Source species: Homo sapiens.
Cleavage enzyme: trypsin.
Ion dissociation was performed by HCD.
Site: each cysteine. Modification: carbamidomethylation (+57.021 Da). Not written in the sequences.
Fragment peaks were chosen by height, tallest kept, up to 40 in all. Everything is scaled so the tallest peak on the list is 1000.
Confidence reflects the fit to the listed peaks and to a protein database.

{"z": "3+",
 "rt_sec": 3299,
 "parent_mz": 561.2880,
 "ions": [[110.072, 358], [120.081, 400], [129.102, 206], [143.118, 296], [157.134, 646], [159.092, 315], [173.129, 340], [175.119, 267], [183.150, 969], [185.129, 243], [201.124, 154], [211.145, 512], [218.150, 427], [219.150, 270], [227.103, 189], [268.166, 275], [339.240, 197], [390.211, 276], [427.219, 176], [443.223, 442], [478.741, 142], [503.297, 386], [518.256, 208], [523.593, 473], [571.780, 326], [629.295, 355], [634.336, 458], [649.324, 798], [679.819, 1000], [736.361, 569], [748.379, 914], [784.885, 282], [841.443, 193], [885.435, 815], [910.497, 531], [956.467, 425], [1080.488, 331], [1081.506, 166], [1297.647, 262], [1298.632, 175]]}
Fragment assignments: y1+ +R at 175.119, y3+ +SQ at 390.211, y4+ +L at 503.297, y5+ +M at 634.336, y6+ +N at 748.379, y7+ +H at 885.435, y7++ at 443.223, y8+ +A at 956.467, y8++ at 478.741, y9++ +W at 571.780, y10++ +D at 629.295, y11++ +T at 679.819, y12++ +L at 736.361, y13++ +P at 784.885, y13+++ at 523.593, b2+ +LP at 211.145, a2+ at 183.150, int LS-CO at 173.129, int LS at 201.124, int PLTD at 427.219, imm. H at 110.072, imm. W at 159.092
Possible peptides:
1) LPLTDWAHNMLSQR, probability 99%
Mods: none; Calculated monoisotopic mass: 1680.8406 Da; Error: +0.9 ppm; Species: Homo sapiens; Order taken from the database: S12-Q13